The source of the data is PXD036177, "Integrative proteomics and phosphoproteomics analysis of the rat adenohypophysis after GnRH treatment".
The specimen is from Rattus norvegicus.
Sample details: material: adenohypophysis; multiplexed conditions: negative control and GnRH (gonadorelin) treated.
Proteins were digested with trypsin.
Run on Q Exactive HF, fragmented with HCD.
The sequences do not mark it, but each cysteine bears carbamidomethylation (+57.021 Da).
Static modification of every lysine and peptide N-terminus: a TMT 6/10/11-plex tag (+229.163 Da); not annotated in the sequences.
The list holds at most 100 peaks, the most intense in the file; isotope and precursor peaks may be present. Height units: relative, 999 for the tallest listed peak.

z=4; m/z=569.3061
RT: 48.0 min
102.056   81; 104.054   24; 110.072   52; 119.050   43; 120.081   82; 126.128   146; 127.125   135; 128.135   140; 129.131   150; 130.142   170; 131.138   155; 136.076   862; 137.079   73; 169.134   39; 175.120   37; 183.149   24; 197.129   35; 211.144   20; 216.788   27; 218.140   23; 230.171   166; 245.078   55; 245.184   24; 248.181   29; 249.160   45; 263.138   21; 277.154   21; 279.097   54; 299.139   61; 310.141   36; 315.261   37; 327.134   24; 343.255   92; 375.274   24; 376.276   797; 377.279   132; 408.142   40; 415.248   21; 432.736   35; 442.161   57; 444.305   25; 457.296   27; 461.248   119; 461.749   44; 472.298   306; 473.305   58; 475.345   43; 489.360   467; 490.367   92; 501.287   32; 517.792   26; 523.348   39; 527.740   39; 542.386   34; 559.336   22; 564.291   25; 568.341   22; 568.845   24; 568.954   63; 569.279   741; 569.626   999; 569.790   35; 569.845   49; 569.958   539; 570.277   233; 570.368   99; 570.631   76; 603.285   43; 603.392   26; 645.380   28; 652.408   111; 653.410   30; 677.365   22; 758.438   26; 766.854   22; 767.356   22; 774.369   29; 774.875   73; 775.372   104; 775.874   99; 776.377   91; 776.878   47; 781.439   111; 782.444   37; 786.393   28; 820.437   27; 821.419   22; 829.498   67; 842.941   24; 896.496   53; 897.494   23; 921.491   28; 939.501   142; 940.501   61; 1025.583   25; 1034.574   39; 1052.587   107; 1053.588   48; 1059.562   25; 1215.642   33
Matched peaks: imm(E) (102.056), tag reporter (126.128), tag reporter (127.125), tag reporter (128.135), tag reporter (129.131), tag reporter (130.142), tag reporter (131.138), imm(Y) (136.076), imm(Y) isotope (137.079), cleaved tag (230.171), internal DE (245.078), y2++ (245.184), internal LY-CO (249.160), internal LY (277.154), internal YD (279.097), internal YY-CO (299.139), internal PPD (310.141), a1 (315.261), internal YY (327.134), b1 (343.255), y1 (376.276), y1 isotope (377.279), internal YDE (408.142), internal YYD (442.161), a2 (444.305), b2 (472.298), b2 isotope (473.305), y2 (489.360), y2 isotope (490.367), b5 (781.439), b5 isotope (782.444), y5 (896.496), y5 isotope (897.494), b7-H2O (921.491), b7 (939.501), b7 isotope (940.501), b8-H2O (1034.574), b8 (1052.587), b8 isotope (1053.588), y6 (1059.562), b9 (1215.642)
Ranking:
* IEPPDTGLYYDEYLK - 99%
Modified residues: only the fixed ones | Calculated monoisotopic mass: 2273.1873 Da | Precursor mass error: +3.5 ppm | Share of listed intensity explained: 52% | Bonds covered: 9 of 14 | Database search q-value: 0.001 | Protein: Nucleobindin-2 (Nucb2, Q9JI85) | Residues: 45-59 | Organism: Rattus norvegicus | Precursor neutral mass: 2273.195 Da